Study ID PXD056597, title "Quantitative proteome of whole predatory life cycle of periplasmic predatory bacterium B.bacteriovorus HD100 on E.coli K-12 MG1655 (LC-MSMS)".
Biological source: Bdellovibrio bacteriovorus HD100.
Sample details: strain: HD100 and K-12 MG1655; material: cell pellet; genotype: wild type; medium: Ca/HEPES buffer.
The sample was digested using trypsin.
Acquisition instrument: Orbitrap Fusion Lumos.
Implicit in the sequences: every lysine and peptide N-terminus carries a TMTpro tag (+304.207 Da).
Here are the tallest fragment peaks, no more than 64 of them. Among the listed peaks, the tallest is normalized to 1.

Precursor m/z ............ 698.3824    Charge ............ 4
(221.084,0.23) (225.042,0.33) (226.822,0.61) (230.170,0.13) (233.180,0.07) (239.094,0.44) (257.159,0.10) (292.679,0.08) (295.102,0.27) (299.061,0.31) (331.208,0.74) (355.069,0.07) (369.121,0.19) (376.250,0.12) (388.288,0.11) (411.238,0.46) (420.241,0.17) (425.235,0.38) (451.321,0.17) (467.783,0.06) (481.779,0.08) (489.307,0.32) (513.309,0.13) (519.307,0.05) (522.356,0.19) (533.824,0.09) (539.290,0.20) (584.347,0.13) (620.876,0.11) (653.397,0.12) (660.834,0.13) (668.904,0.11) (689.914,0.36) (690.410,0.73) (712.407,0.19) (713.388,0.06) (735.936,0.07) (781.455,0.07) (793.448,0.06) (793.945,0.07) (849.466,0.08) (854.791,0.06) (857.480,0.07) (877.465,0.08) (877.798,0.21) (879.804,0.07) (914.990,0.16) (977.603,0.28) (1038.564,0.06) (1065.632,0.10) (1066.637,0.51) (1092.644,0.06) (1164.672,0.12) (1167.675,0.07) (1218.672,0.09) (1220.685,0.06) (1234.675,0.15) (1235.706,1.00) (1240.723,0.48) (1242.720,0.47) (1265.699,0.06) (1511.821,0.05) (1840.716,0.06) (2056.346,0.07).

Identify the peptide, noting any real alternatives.
AHAAGHIDQDKQEQMAK
Certainty: 0.99

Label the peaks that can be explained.
451.321 [y1] | 522.356 [y2] | 653.397 [y3] | 781.455 [y4] | 1038.564 [y6] | 735.936 [y7++] | 793.448 [y8++] | 857.480 [y9++] | 914.990 [y10++] | 376.250 [b1] | 513.309 [b2] | 257.159 [b2++] | 584.347 [b3] | 292.679 [b3++] | 712.407 [b5] | 849.466 [b6] | 425.235 [b6++] | 481.779 [b7++] | 539.290 [b8++] | 660.834 [b10++] | 713.388 [b14+++] | 690.410 [KQE internal] | 793.945 [y8++ iso1]

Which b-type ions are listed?
b1, b2, b3, b5, b6, b7, b8, b10 and b14.

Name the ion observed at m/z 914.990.
That peak, m/z 914.990, is y10++: the last 10 residues (DQDKQEQMAK), charge 2+.